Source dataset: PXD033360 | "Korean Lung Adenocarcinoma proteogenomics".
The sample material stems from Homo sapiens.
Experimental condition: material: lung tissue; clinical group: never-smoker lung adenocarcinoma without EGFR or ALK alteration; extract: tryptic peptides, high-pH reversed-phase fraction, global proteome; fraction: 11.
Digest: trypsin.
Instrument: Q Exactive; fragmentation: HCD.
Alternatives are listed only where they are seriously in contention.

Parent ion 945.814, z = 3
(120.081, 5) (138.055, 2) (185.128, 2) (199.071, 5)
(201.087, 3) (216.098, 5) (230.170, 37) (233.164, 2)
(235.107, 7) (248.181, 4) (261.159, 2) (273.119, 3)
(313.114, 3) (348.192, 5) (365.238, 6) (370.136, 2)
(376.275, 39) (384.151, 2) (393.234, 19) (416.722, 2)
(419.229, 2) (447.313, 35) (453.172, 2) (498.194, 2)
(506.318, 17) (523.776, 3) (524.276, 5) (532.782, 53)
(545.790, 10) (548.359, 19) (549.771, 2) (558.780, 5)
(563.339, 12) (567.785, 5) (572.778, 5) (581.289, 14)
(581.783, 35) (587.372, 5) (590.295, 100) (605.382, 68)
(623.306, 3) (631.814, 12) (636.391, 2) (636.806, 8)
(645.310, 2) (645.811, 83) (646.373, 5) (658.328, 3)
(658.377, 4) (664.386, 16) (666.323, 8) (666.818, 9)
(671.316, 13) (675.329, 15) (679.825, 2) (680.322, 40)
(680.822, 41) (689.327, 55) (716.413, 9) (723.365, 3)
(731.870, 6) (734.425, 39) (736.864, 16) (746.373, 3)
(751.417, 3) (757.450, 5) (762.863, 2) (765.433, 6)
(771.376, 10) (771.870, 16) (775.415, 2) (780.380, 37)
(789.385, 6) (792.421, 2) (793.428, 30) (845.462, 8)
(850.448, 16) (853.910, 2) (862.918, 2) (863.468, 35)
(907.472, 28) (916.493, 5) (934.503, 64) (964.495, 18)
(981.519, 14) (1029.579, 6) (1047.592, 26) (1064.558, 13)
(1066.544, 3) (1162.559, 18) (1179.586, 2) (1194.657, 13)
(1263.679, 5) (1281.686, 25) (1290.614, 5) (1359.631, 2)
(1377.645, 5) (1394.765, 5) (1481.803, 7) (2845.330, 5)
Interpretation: (tmt)-YIGTEGGGM(ox)DQSISFLAEEGTAK(tmt), 90%
Modifications: a TMT 6/10/11-plex tag on the N-terminus, oxidation on M9 and a TMT 6/10/11-plex tag on K23
Chemical formula: C117[13C]8H197N27[15N]2O43S
Matched intensity: 49%
Bonds covered: 20 of 22
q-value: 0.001
Protein's organism: Homo sapiens
Precursor neutral mass: 2834.420 Da
Stretches of unproven order: M9-Q11
What each peak is: immonium F 120.081, internal LA 185.128, internal AE 201.087, internal QS 216.098, intact tag 230.170, internal FL-28 233.164, internal SF 235.107, internal FL 261.159, internal ISF 348.192, a1 365.238, y1 376.275, b1 393.234, internal SFLA 419.229, y2 447.313, b2 506.318, y3 548.359, b3 563.339, y4-18 587.372, y4 605.382, a4 636.391, b4-18 646.373, b4 664.386, y5-18 716.413, y5 734.425, a5 765.433, b5-18 775.415, b5 793.428, y6-18 845.462, b6 850.448, y6 863.468, b7 907.472, y7-18 916.493, y7 934.503, b8 964.495, y8-18 1029.579, y8 1047.592, b10-64 1162.559, y9 1194.657, y10-18 1263.679, y10 1281.686, b11-64 1290.614, b12-64 1377.645, y11 1394.765, y12 1481.803